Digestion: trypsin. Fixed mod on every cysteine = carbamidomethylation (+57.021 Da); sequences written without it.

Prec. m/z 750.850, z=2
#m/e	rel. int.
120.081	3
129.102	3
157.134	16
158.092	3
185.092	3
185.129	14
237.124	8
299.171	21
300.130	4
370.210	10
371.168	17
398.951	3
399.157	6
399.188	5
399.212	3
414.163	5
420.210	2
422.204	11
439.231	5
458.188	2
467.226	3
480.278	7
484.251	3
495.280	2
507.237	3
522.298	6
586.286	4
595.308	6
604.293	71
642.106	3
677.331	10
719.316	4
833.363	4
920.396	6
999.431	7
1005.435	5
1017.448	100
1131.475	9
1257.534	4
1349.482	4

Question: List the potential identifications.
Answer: ALNANPSNDPSSGEK
Confidence: 0.99

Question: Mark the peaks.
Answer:
m/z 420.210: y4
m/z 507.237: y5
m/z 604.293: y6
m/z 719.316: y7
m/z 833.363: y8
m/z 920.396: y9
m/z 1017.448: y10
m/z 185.129: b2
m/z 299.171: b3
m/z 370.210: b4
m/z 484.251: b5
m/z 129.102: y1-H2O
m/z 586.286: y6-H2O
m/z 999.431: y10-H2O
m/z 467.226: b5-NH3
m/z 157.134: a2
m/z 185.092: int. PS
m/z 300.130: int. NAN
m/z 414.163: int. PSND
m/z 458.188: int. PSSGE

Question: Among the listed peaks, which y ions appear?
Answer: y4, y5, y6, y7, y8, y9 and y10.

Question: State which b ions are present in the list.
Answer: b2, b3, b4 and b5.

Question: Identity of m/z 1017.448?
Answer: The signal at m/z 1017.448 is annotated y10: the last 10 residues (PSNDPSSGEK), charge 1+.